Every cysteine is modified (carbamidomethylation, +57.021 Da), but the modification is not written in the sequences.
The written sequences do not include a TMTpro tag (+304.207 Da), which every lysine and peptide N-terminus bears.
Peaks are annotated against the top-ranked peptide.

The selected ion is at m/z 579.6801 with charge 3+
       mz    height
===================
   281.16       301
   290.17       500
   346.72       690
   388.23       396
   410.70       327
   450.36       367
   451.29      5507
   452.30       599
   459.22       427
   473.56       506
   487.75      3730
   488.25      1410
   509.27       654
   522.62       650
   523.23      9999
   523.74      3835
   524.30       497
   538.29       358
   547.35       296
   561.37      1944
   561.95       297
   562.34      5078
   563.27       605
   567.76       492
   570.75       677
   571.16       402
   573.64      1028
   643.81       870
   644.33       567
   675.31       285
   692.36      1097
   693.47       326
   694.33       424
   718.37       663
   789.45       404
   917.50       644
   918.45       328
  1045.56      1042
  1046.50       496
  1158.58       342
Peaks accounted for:
| m/z | ion |
|---|---|
| 451.29 | y1 |
| 290.17 | y2++ |
| 692.36 | y3 |
| 346.72 | y3++ |
| 410.70 | y5++ |
| 718.37 | b3 |
| 789.45 | b4 |
| 917.50 | b5 |
| 459.22 | b5++ |
| 487.75 | b6++ |
| 1045.56 | b7 |
| 523.23 | b7++ |
| 1158.58 | b8 |
| 643.81 | b9++ |
| 561.37 | y2-H2O |
| 450.36 | b5-H2O++ |
| 562.34 | a2 |
| 573.64 | precursor-H2O+++ |
| 452.30 | y1 isotope |
| 693.47 | y3 isotope |
| 918.45 | b5 isotope |
| 1046.50 | b7 isotope |
Matches:
#1 WVQAQGALQK, 99%
PTMs: only the fixed ones; Elemental formula: C67[13C]14H131N17[15N]4O20; Share of listed intensity explained: 74%; Bonds covered: 7 of 9; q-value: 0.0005; Taxon: Homo sapiens; Precursor neutral mass: 1736.018 Da

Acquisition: The sample originates from Homo sapiens. Experimental condition: strain: Ramos; material: cells; extract: streptavidin enrichment of probe-labelled proteins (protein-directed ABPP); method: TMT multiplex, MS3, Orbitrap; multiplexed conditions: DMSO or competitors FWG-1A, FWG-1B, FWG-2A, FWG-2B (50 µM, 3 h) followed by alkyne probes FWG-3A, FWG-3B, FWG-4A, FWG-4B (10 µM, 1 h); fraction: 10. Protease used: trypsin. Acquired with CID fragmentation. Fragment masses are of low resolution, good to about 0.5 m/z.